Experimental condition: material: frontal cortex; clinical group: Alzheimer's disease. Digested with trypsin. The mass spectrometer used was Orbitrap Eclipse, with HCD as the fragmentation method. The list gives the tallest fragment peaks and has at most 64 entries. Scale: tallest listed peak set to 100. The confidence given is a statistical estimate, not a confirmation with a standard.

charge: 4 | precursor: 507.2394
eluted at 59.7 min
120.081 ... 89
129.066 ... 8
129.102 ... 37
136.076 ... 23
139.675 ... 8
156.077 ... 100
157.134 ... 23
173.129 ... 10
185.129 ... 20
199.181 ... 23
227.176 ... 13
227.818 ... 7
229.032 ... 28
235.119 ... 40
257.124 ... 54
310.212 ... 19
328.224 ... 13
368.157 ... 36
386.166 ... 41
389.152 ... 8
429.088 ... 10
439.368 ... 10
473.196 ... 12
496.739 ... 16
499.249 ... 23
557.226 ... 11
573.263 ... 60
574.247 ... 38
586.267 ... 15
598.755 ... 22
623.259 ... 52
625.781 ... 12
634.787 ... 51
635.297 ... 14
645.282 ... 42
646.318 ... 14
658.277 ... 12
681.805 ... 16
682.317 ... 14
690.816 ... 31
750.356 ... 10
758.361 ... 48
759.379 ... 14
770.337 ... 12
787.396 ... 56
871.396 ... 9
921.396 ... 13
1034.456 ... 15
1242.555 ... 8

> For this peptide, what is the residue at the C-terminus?
Histidine [H].

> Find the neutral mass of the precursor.
The neutral mass is 2024.928 Da, from (m/z − 1.00728) × 4.

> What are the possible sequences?
LATDKNDPHLC(+57.02)DFIETH
Reliability: high, 99%

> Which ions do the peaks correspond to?
120.081 -> immonium F, 129.066 -> y2++, 156.077 -> y1, 157.134 -> a2, 185.129 -> b2, 235.119 -> internal-PH, 257.124 -> y2, 368.157 -> y3-H2O, 386.166 -> y3, 473.196 -> internal-DKND, 496.739 -> b9++, 499.249 -> y4, 586.267 -> y9++, 623.259 -> internal-PHLC(+57.02)D, 625.781 -> y10-H2O++, 634.787 -> y10++, 646.318 -> y5, 681.805 -> b12-H2O++, 690.816 -> b12++, 758.361 -> b7, 921.396 -> y15++, 1034.456 -> y8

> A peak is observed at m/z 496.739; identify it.
mz=496.739; ion=b9++; description=the first 9 residues (LATDKNDPH), charge 2+